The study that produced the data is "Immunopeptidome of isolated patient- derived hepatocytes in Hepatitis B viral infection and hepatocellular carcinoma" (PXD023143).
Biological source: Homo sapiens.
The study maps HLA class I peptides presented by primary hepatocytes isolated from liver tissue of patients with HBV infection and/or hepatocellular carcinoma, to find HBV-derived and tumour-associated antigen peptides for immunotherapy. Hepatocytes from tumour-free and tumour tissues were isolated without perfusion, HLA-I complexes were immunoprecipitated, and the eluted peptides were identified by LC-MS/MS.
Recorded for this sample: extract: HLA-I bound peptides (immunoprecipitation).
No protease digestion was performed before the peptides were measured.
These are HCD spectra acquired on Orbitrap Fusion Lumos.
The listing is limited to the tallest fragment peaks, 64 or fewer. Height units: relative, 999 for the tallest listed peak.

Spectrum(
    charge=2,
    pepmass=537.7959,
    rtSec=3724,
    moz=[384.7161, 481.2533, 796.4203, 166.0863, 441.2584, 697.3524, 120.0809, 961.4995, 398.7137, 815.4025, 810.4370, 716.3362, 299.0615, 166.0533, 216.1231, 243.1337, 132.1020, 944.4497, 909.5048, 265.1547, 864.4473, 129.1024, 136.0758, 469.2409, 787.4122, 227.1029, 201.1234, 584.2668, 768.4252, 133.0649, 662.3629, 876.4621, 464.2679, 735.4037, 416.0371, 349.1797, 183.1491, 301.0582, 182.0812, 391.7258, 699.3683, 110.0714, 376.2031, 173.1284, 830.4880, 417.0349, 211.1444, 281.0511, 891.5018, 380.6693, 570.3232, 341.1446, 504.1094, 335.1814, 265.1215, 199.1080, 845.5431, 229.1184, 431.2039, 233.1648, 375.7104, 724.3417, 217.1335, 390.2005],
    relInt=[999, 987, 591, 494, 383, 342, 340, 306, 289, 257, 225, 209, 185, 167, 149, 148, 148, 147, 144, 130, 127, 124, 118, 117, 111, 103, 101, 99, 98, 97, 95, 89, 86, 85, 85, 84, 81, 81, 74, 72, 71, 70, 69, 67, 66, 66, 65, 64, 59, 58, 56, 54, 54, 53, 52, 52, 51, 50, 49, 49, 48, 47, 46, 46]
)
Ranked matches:
1. IPENKDLVF, 99%
Modified residues: none
Elemental formula: C50H79N11O15
Monoisotopic mass: 1073.5757 Da
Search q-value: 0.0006
Protein: Angiopoietin-related protein 3 (ANGPTL3, Q9Y5C1)
Position in protein: 373-381
Organism: Homo sapiens
Interpreted peaks:
* 120.0809 = F immonium
* 166.0863 = y(1)
* 183.1491 = a(2)
* 211.1444 = b(2)
* 265.1547 = y(2)
* 341.1446 = int PEN
* 349.1797 = b(6)(2+)
* 469.2409 = int PENK
* 481.2533 = y(8)(2+)
* 584.2668 = int PENKD
* 697.3524 = b(6)
* 735.4037 = y(6)
* 810.4370 = b(7)
* 864.4473 = y(7)
* 891.5018 = b(8)-18
* 909.5048 = b(8)
* 961.4995 = y(8)